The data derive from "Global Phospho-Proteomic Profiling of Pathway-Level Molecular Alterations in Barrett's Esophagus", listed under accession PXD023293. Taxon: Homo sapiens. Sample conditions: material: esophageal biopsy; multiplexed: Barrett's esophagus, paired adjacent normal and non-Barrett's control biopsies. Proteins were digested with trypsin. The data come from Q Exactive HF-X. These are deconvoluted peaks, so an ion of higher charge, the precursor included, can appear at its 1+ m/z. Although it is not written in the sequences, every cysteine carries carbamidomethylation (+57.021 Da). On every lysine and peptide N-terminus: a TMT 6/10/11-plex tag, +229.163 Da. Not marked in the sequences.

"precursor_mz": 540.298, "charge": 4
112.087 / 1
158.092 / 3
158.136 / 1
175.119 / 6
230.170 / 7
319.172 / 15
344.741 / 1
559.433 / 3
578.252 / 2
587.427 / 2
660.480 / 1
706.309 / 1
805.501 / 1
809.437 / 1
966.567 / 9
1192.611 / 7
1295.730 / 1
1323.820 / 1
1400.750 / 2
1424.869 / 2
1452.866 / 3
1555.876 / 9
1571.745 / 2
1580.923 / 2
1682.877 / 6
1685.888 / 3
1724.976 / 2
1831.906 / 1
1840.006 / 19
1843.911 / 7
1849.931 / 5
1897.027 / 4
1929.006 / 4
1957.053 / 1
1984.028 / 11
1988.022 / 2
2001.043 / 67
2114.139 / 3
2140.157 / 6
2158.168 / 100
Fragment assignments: 175.119 y(1) | 319.172 y(3) | 578.252 y(6) | 706.309 y(7) | 1192.611 y(9) | 1571.745 y(12) | 587.427 b(1) | 344.741 b(2)²⁺ | 966.567 b(4) | 1323.820 b(5) | 1452.866 b(6) | 1580.923 b(7) | 1724.976 b(9) | 1840.006 b(10) | 1897.027 b(11) | 158.092 y(1)-NH3 | 559.433 a(1) | 660.480 a(2) | 1424.869 a(6) | 2158.168 precursor | 112.087 imm(R-NH3) | 230.170 tag ion
Candidate peptides:
* KTYDKEQSGDGSR: almost certain, 99%
Modified residues: only the fixed ones
Backbone bonds with an ion: 10 of 12
Protein's organism: Homo sapiens
Residues the ladder does not order: Y3-D4, S8-G9